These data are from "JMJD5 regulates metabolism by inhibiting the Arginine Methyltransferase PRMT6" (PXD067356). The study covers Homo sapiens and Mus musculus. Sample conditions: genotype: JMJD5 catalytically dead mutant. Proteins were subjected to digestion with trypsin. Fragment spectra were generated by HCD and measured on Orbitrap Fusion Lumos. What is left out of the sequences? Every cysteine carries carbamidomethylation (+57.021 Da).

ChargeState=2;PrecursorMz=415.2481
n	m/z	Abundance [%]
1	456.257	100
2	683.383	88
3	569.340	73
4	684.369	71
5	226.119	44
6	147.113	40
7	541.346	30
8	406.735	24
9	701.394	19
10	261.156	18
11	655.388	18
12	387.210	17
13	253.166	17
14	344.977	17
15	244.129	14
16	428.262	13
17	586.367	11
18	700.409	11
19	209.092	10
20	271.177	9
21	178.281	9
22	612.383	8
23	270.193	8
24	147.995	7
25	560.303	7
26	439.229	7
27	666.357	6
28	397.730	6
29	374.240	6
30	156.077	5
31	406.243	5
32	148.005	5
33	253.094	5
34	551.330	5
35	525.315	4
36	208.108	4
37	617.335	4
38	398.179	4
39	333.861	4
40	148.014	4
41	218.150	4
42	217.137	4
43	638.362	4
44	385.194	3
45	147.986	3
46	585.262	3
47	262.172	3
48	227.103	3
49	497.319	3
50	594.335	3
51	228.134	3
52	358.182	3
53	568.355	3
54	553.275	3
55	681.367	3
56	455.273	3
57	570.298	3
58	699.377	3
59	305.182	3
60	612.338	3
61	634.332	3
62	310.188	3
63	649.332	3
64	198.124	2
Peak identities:
y1+ +K	147.113
y2+ +N	261.156
y3+ +I	374.240
y5+ +GE	560.303
b2+ +LR	270.193
b4+ +GE	456.257
b5+ +I	569.340
b6+ +N	683.383
y2-NH3+	244.129
y6-NH3+	699.377
b2-NH3+	253.166
b3-NH3+	310.188
b4-NH3+	439.229
b5-H2O+	551.330
b6-NH3+	666.357
a4+	428.262
a5+	541.346
a6+	655.388
prec-H2O++	406.243
prec-NH3++	406.735
internal-IN	228.134
Hits:
1) LRGEINK 75%
Precursor neutral mass: 828.482 Da